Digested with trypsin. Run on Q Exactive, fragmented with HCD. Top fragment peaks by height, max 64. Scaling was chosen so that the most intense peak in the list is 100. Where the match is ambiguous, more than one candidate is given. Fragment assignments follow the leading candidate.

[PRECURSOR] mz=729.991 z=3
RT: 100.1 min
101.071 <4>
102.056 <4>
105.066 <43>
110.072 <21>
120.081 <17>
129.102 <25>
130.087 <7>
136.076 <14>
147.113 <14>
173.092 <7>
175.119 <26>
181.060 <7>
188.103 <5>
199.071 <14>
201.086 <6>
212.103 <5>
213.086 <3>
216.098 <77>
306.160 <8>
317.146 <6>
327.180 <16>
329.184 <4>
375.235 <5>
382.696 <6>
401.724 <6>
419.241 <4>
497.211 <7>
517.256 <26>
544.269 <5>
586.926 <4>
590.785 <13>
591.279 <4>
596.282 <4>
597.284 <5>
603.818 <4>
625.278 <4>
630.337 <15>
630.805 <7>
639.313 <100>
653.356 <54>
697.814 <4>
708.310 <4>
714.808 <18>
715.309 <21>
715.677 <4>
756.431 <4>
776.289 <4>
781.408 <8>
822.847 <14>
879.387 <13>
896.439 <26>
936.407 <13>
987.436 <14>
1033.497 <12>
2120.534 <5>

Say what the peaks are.
175.119 y1 +R
306.160 y2 +M
419.241 y3 +L
653.356 y5 +PH
327.180 y5^2
781.408 y6 +Q
896.439 y7 +D
1033.497 y8 +H
517.256 y8^2
590.785 y9^2 +F
639.313 y10^2 +P
714.808 y11^2 +C[Trioxidation]
822.847 y13^2 +TD
879.387 y14^2 +L
936.407 y15^2 +N
216.098 b2 +SQ
317.146 b3 +T
544.269 b5 +NL
382.696 y6-NH3^2
630.805 y10-NH3^2
199.071 b2-NH3
188.103 a2
329.184 internal-TNL
497.211 internal-PFHD
101.071 immonium Q
110.072 immonium H
120.081 immonium F
715.309 y11^2 iso1

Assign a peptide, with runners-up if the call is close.
SQTNLTDC[Trioxidation]PFHDQPHLMR
Confidence: 90%

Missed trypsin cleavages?
No.